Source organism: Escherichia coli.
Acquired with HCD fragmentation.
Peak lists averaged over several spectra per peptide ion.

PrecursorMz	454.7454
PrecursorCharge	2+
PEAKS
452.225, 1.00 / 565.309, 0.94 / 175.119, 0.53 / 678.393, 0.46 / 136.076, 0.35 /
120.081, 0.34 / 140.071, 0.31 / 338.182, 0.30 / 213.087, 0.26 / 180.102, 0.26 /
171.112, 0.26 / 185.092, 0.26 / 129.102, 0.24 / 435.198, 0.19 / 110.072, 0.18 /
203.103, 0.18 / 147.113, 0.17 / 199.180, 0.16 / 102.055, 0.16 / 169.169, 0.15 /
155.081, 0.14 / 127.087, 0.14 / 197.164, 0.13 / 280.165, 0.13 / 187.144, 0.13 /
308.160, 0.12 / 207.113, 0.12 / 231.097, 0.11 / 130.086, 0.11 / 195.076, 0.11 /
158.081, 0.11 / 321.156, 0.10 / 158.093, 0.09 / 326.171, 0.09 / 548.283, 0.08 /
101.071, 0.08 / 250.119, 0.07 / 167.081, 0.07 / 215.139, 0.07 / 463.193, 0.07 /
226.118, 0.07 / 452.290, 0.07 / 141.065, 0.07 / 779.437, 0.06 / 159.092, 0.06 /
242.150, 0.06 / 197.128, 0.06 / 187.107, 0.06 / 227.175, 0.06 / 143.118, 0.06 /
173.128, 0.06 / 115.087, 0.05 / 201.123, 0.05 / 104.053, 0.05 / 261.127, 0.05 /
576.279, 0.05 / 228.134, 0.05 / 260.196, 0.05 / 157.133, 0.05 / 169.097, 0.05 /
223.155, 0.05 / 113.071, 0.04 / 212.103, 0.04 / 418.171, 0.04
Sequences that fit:
1. ETLLNYR - 0.99
Modified residues: none; Elemental formula: C40H65N11O13; Matched intensity: 54%; Backbone bonds with an ion: 6 of 6; Protein match: Psp operon transcriptional activator (pspF, P37344); Location: 215-221
Ions assigned: 102.055 is a1, 136.076 is imm. Y, 158.093 is y1-NH3, 175.119 is y1, 187.144 is internal-TL-CO, 197.128 is internal-TL-H2O, 199.180 is internal-LL-CO, 203.103 is a2, 213.087 is b2-H2O, 215.139 is internal-TL, 227.175 is internal-LL, 228.134 is internal-LN, 231.097 is b2, 321.156 is y2-NH3, 326.171 is b3-H2O, 338.182 is y2, 435.198 is y3-NH3, 452.225 is y3, 548.283 is y4-NH3, 565.309 is y4, 678.393 is y5, 779.437 is y6